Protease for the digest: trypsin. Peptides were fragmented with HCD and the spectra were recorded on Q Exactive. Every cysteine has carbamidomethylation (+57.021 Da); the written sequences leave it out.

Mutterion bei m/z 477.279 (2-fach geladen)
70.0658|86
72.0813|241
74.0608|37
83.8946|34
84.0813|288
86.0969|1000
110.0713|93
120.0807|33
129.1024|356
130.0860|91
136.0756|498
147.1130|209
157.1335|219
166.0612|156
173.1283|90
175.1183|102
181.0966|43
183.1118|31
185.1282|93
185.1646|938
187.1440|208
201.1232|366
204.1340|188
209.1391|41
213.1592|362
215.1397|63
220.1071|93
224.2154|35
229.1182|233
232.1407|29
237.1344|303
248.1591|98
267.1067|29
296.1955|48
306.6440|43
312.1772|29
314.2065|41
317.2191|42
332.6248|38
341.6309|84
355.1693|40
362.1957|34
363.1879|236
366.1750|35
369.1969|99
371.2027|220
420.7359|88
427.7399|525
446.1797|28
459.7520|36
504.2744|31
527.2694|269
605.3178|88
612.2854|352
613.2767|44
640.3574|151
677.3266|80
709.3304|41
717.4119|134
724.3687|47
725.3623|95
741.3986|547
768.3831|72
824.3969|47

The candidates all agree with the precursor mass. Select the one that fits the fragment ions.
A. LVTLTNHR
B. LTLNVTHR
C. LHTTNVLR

A, which is LVTLTNHR. The matched b and y ions number 9 for A, 4 for B and 2 for C.

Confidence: very high, 99%
Peaks accounted for:
- immonium V, 72.08
- immonium T, 74.06
- immonium L/I, 86.10
- immonium H, 110.07
- int. VT-28, 173.13
- y1, 175.12
- int. VT-18, 183.11
- a2, 185.16
- int. TL-28, 187.14
- int. VT, 201.12
- b2, 213.16
- int. TL, 215.14
- b3-18, 296.20
- y2, 312.18
- b3, 314.21
- y6-18^2+, 362.20
- y6^2+, 371.20
- y7^2+, 420.74
- y4, 527.27
- y5, 640.36
- y6-17, 724.37
- y6, 741.40